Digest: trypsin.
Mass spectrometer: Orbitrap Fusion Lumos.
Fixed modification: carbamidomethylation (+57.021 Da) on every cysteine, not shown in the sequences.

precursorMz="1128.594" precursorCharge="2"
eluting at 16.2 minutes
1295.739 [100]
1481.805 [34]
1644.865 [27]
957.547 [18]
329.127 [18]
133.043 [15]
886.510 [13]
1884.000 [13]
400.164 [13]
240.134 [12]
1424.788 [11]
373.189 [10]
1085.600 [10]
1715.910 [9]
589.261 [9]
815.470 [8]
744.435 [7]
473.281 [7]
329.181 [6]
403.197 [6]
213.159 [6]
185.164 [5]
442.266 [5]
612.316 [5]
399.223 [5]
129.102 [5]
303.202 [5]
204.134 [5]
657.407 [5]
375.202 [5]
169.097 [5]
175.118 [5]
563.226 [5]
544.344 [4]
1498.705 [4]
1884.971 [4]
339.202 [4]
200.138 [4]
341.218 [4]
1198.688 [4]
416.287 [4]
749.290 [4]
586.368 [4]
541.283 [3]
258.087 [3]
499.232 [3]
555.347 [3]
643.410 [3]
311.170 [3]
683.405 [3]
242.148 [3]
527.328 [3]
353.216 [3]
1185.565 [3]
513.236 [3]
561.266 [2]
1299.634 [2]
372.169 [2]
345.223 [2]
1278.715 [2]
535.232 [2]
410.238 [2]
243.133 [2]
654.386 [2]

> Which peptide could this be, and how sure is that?
LVCPAAYGEPLQAAASALGAAVR (high, 99%)

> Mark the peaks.
immonium C(cam) at 133.043, internal PA at 169.097, y1 at 175.118, a2 at 185.164, b2 at 213.159, internal PAA at 240.134, internal LQ at 242.148, internal CPA at 329.127, internal SALG at 329.181, internal PLQ at 339.202, y3 at 345.223, b3 at 373.189, internal CPAA at 400.164, internal PAAY at 403.197, internal PLQA at 410.238, y5 at 473.281, b5 at 541.283, y6 at 586.368, internal PAAYGE at 589.261, b6 at 612.316, y7 at 657.407, y8 at 744.435, y9 at 815.470, y10 at 886.510, y11 at 957.547, y12 at 1085.600, y13 at 1198.688, y14-NH3 at 1278.715, y14 at 1295.739, b12 at 1299.634, y15 at 1424.788, y16 at 1481.805, y17 at 1644.865, y18 at 1715.910, y20 at 1884.000

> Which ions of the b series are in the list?
b2, b3, b5, b6 and b12.

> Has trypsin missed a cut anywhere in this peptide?
No missed sites.

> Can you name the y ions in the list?
y1, y3, y5, y6, y7, y8, y9, y10, y11, y12, y13, y14, y15, y16, y17, y18 and y20.

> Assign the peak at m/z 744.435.
Ion y8 is the peak at m/z 744.435: the last 8 residues (SALGAAVR), charge 1+.